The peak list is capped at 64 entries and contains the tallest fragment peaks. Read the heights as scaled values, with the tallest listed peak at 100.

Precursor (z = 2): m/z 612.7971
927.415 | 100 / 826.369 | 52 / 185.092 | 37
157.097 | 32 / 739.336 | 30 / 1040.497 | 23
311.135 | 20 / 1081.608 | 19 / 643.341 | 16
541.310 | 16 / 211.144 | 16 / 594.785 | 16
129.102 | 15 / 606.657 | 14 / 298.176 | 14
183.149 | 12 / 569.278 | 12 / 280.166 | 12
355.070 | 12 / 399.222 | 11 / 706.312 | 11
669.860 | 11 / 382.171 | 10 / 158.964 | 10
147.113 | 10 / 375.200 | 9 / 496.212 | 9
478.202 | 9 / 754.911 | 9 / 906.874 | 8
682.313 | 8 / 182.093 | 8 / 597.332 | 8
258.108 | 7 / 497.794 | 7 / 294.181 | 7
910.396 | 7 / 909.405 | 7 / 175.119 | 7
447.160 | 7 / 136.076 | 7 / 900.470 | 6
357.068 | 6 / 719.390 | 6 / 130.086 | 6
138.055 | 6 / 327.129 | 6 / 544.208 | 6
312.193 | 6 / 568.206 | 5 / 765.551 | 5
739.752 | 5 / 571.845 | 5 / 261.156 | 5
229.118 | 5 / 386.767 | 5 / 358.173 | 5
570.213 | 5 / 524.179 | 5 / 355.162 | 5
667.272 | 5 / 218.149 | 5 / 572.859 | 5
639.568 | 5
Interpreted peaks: 129.102 (y1-H2O) | 130.086 (y1-NH3) | 136.076 (imm(Y)) | 147.113 (y1) | 157.097 (a2) | 183.149 (int PI-CO) | 185.092 (b2) | 211.144 (int PI) | 261.156 (y2) | 280.166 (b3-H2O) | 294.181 (int PIT-H2O) | 298.176 (b3) | 312.193 (int PIT) | 358.173 (y3-NH3) | 375.200 (y3) | 399.222 (b4) | 569.278 (y11++) | 682.313 (y6) | 739.336 (y7) | 826.369 (y8) | 909.405 (y9-H2O) | 910.396 (y9-NH3) | 927.415 (y9) | 1040.497 (y10)
Sequences that fit:
* SPITSGSGYNNK, 0.99
Modified residues: none | Chemical formula: C51H81N15O20 | Bond coverage: 9 of 11 | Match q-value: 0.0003 | Precursor neutral mass: 1223.580 Da | Order not shown by the fragments: S7-Y9

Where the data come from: The proteins were cleaved with trypsin. Spectra from Q Exactive HF.